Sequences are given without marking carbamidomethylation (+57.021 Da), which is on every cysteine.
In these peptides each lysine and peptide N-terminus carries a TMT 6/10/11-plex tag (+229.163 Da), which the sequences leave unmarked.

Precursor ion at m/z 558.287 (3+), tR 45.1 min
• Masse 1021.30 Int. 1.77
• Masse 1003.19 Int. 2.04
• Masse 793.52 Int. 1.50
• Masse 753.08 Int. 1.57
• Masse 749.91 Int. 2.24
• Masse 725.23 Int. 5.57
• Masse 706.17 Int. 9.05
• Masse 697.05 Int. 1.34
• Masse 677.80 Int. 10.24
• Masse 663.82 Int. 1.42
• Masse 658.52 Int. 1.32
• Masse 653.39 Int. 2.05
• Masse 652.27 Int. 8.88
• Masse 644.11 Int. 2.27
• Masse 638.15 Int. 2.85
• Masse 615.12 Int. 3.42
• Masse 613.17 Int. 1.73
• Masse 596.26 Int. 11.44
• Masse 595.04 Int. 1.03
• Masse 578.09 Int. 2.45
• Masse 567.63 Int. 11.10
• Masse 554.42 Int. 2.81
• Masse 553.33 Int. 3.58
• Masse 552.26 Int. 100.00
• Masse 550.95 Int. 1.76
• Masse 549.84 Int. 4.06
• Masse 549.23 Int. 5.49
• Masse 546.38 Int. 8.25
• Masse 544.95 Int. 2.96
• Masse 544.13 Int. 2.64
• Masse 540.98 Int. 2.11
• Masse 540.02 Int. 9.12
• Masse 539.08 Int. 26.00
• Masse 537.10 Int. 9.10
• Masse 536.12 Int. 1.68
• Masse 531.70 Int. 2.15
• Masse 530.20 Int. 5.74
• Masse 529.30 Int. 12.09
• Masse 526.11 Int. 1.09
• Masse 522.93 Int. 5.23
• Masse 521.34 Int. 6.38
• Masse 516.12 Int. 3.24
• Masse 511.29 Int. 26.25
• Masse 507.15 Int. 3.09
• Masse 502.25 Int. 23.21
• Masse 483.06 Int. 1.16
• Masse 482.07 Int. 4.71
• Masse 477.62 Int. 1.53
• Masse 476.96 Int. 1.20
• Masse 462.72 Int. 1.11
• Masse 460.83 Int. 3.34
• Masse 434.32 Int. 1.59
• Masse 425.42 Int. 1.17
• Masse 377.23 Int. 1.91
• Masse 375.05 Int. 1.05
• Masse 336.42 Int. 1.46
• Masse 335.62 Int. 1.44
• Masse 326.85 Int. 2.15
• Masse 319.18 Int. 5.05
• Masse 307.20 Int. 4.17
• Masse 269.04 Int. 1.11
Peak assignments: y3 +GSR = 319.18; y5 +GY = 539.08; y6 +L = 652.27; y6 2+ = 326.85; b3 +VAE = 529.30; b7 2+ = 460.83; b9 2+ +TL = 567.63; b10 2+ +G = 596.26; b11 2+ +Y = 677.80; b12 2+ +G = 706.17; b13 2+ +S = 749.91; y5-H2O = 521.34; b8-H2O 2+ = 502.25; b8 2+ or b3-H2O = 511.29; precursor-H2O 3+ = 552.26; b3 13C = 530.20; y5 13C = 540.02; y6 13C = 653.39
Potential peptides:
1) VAEYGGNTLGYGSR | firm, 99%
Formula: C70[13C]4H114N19[15N]O24
Calculated mass: 1671.8419 Da
Explained intensity: 71%
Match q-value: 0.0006
From protein: HECT domain E3 ubiquitin protein ligase 4 (Hectd4, E9Q2E4)
Protein positions: 1124-1137
Species: Mus musculus
Order not shown by the fragments: V1-E3, Y4-N7

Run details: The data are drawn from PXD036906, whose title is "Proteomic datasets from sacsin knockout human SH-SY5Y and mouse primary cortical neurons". The sample analysed here came from Mus musculus. enzyme=trypsin. Fragmentation mode: CID. MS2 resolution: low (0.5 m/z tolerance).